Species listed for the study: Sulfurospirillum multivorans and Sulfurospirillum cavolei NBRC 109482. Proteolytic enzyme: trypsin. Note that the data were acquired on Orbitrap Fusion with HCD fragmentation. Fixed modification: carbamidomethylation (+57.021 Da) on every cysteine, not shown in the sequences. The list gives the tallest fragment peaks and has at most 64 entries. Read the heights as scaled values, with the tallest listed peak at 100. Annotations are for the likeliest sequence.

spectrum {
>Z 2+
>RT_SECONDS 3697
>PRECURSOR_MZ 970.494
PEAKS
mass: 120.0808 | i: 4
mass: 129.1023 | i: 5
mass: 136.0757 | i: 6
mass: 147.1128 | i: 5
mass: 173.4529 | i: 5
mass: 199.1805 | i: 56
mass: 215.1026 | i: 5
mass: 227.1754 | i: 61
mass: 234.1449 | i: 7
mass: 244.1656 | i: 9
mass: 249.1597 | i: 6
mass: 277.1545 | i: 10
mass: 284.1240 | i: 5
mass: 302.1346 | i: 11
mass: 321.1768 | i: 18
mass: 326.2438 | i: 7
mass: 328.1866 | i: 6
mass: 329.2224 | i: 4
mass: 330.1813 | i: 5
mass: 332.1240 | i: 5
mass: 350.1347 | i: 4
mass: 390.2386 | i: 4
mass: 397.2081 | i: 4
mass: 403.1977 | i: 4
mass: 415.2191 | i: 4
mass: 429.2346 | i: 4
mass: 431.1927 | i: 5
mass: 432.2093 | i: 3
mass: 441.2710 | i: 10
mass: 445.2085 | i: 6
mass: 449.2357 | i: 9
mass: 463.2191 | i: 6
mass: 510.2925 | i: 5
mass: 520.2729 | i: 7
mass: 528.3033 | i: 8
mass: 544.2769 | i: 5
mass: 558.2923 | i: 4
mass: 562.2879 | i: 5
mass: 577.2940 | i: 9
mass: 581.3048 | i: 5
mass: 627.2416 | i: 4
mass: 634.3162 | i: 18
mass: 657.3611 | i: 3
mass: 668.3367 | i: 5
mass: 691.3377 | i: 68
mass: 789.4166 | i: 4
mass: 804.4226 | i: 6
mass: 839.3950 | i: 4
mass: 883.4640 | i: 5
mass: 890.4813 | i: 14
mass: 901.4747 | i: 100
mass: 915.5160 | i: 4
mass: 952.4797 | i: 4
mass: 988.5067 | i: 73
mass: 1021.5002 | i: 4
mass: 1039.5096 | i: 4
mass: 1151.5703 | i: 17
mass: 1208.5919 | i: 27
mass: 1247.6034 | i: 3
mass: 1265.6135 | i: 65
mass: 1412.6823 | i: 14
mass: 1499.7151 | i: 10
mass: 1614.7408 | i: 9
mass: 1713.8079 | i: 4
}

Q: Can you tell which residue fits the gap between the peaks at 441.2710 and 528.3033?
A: A residue mass of 87.0320, that of serine (S), matches the observed gap of 87.0323.

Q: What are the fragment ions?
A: y1 147.1128; y2 234.1449; y3 321.1768; y4 449.2357; y5 520.2729; y6 577.2940; y7 634.3162; y8 691.3377; y9 804.4226; y10 901.4747; y11 988.5067; y12 1151.5703; y13 1208.5919; y14 1265.6135; y15 1412.6823; y16 1499.7151; y17 1614.7408; y18 1713.8079; b2 227.1754; b3 326.2438; b4 441.2710; b5 528.3033; b8 789.4166; b9 952.4797; b10 1039.5096; y1-H2O 129.1023; y4-NH3 432.2093; y10-H2O 883.4640; y14-H2O 1247.6034; b5-H2O 510.2925; b6-H2O 657.3611; b10-H2O 1021.5002; a2 199.1805; internal-VD 215.1026; internal-VDS-H2O 284.1240; internal-VDS 302.1346; internal-IVD 328.1866; internal-DSF-H2O 332.1240; internal-DSF 350.1347; internal-IVDS 415.2191; imm. F 120.0808; imm. Y 136.0757

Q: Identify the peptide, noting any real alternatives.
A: LIVDSFGGYSPIGGGAQSSK (very high)

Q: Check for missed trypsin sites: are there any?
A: No site was missed.

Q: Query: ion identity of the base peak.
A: The ion y10 accounts for m/z 901.4747: the last 10 residues (PIGGGAQSSK), charge 1+.